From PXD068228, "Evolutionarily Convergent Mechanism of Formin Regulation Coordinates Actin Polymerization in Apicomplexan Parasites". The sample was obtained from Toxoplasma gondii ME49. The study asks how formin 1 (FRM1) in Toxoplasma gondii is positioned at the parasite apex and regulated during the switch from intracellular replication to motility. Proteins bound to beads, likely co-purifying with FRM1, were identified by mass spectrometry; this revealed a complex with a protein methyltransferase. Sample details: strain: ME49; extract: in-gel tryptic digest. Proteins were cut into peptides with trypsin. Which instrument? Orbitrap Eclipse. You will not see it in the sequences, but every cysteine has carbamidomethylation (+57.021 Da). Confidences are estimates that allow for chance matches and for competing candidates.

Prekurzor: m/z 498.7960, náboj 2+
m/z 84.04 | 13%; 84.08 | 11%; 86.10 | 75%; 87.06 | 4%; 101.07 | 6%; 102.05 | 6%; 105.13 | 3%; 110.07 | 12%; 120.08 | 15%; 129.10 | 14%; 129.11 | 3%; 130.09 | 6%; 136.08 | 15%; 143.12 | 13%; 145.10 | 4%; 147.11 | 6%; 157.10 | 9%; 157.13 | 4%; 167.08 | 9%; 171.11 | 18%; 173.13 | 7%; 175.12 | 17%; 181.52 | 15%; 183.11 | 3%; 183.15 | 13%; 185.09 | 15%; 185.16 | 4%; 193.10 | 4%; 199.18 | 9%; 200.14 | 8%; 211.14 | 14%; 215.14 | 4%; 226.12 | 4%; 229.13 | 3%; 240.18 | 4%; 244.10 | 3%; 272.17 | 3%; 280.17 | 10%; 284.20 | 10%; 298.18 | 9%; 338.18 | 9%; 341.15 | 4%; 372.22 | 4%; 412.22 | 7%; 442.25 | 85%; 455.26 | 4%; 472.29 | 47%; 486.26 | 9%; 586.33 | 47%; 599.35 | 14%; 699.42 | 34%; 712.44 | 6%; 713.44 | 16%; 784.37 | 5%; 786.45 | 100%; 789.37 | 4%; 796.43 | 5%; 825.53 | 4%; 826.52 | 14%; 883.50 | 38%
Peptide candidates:
1. LPSINPVTR (confidence 0.99)
Formula: C44H77N13O13
Share of listed intensity explained: 62%
Protein: Nucleolar GTP-binding protein 1, putative (TGME49_261520, S8F4G9)
Residues: 164-172
Assignments:
- imm(L/I), 86.10
- imm(N), 87.06
- PS-CO internal, 157.10
- PS-H2O internal, 167.08
- y1, 175.12
- a2, 183.15
- PS internal, 185.09
- b2, 211.14
- b3-H2O, 280.17
- b3, 298.18
- PSIN internal, 412.22
- y8++, 442.25
- y4-NH3, 455.26
- y4, 472.29
- y5, 586.33
- y6, 699.42
- y7, 786.45
- y8, 883.50